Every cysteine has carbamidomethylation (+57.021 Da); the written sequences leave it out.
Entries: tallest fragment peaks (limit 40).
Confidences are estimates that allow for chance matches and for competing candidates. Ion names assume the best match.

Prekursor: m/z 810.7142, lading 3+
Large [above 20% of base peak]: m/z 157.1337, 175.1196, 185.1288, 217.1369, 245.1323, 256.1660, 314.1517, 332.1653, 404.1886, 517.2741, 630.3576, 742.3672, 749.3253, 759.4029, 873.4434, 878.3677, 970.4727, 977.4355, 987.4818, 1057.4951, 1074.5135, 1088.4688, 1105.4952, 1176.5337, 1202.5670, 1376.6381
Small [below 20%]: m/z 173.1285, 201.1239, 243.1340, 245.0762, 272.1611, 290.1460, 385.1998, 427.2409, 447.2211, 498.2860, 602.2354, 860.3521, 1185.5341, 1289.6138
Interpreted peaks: 175.1196 -> y1 +R, 290.1460 -> y2 +D, 404.1886 -> y3 +N, 517.2741 -> y4 +L, 630.3576 -> y5 +I, 759.4029 -> y6 +E, 873.4434 -> y7 +N, 987.4818 -> y8 +N, 1074.5135 -> y9 +S, 1202.5670 -> y10 +Q, 185.1288 -> b2 +IA, 256.1660 -> b3 +A, 742.3672 -> b7, 970.4727 -> b9 +LD, 1057.4951 -> y9-NH3, 157.1337 -> a2, 243.1340 -> int LE, 245.0762 -> int ED
Possible identities:
- IAALEEDLDEEQSNNEILNDR, confident
Modified residues: none; Theoretical neutral mass: 2429.1194 Da; Precursor error: +0.6 ppm; Matched intensity: 50%; Bonds covered: 14 of 20; Measured neutral mass: 2429.121 Da

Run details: The study covers Spodoptera frugiperda and Trichoplusia ni. Sample conditions: strain: High Five; material: cells; extract: tryptic peptides, high pH reversed-phase prefractionated; method: MaxQuant Andromeda peak list, HCD FTMS. Peptides were produced with trypsin as the protease. The peak lists were processed by MaxQuant, which moves fragments of known charge to their 1+ m/z.